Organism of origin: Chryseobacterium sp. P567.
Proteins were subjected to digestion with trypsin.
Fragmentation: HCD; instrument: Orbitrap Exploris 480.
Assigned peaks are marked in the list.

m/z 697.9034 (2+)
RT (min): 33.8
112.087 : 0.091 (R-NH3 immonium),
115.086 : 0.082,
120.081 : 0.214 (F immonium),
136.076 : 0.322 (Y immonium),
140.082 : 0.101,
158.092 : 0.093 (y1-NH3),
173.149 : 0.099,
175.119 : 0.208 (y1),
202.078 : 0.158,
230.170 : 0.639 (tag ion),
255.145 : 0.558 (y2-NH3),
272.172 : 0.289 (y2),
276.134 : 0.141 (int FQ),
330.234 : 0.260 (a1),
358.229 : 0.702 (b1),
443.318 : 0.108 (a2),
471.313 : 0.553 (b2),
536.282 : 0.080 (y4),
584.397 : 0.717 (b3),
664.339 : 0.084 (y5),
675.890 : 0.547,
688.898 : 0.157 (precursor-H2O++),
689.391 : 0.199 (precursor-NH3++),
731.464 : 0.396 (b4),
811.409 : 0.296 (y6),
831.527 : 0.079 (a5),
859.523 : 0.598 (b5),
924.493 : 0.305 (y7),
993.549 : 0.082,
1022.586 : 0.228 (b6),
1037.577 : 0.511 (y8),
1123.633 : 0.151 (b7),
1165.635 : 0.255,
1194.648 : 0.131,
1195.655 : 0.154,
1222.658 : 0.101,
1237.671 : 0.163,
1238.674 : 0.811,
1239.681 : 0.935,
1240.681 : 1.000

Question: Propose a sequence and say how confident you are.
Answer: [+229.1629]-QLIFQYTPR
Match confidence: 0.99
Next best: n/a

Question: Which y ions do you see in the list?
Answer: y1, y2, y4, y5, y6, y7 and y8.

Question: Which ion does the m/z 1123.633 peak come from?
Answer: m/z 1123.633 is identified as b7, representing the first 7 residues (QLIFQYT), charge 1+.